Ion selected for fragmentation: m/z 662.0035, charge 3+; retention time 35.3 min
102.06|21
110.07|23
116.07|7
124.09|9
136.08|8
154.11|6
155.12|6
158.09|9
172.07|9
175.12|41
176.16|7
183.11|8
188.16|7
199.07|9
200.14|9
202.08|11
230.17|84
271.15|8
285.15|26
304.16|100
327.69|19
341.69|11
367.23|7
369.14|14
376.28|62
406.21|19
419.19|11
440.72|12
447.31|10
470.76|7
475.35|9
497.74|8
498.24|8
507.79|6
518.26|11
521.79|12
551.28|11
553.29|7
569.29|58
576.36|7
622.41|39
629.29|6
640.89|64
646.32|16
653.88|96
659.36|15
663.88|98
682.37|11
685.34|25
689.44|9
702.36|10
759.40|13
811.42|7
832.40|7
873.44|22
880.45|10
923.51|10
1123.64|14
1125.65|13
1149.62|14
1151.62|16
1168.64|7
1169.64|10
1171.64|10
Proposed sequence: (+229.16)-H(+15.99)GEIESNVNLQVDER, 45%; else something unlisted, 55%
Measured neutral mass: 1982.989 Da
Interpreted peaks:
102.06,E immonium
110.07,H immonium
158.09,y1-NH3
175.12,y1
230.17,cleaved tag
285.15,b3^2
304.16,y2
341.69,b4^2
406.21,b5^2
419.19,y3
440.72,b6-H2O^2
497.74,b7-H2O^2
498.24,b7-H2O^2 iso1
518.26,y4
551.28,b3-H2O
569.29,b3
629.29,y5-NH3
646.32,y5
682.37,b4
759.40,y6
811.42,b5
832.40,b13-NH3^2
873.44,y7

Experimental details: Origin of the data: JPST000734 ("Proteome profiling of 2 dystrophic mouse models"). This one is from Mus musculus. The proteins had been digested by trypsin. How were the spectra acquired? On Q Exactive, using HCD.